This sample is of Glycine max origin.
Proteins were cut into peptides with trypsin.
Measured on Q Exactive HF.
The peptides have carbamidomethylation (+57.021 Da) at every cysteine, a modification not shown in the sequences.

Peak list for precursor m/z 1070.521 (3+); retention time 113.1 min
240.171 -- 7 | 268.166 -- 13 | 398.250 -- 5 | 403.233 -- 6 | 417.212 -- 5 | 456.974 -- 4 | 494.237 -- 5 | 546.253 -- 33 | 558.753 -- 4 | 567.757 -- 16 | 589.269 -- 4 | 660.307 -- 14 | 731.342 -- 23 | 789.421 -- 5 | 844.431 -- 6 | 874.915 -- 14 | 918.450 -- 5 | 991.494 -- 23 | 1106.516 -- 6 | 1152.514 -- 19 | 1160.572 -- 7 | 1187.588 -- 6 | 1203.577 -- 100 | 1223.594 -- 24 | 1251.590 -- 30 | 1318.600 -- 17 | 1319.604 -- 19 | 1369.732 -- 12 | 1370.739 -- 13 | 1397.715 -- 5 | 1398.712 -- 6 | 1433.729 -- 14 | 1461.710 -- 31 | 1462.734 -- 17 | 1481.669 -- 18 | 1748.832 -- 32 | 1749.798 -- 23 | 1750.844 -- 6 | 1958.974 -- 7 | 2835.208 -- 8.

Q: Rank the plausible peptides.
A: QLRPYMESM(ox)VPLPGIYDPDFIAANQGDR
How sure: 0.95

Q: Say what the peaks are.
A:
mz,ion
1203.577,y11
546.253,internal-PGIYD
1748.832,y16
1461.710,b12
1251.590,b10
1223.594,a10
731.342,y7
991.494,y9
1152.514,b9
1319.604,y12 iso1
1481.669,y13
1318.600,y12
567.757,b9-H2O++
874.915,y16++
1433.729,a12
660.307,y6
268.166,internal-LPG
1958.974,y18
1187.588,b10-CH4SO
844.431,y8
1398.712,b12-CH4SO iso1
403.233,internal-FIAA
1106.516,y10
1397.715,b12-CH4SO
494.237,b8-H2O++
918.450,b7
398.250,b3
589.269,y5

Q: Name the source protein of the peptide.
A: inositol-3-phosphate synthase (MIPS4, I1KT48), residues 166 to 193 (shared; other genes: 2).

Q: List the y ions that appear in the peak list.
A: y5, y6, y7, y8, y9, y10, y11, y12, y13, y16 and y18.

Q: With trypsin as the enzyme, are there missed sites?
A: Count: 0.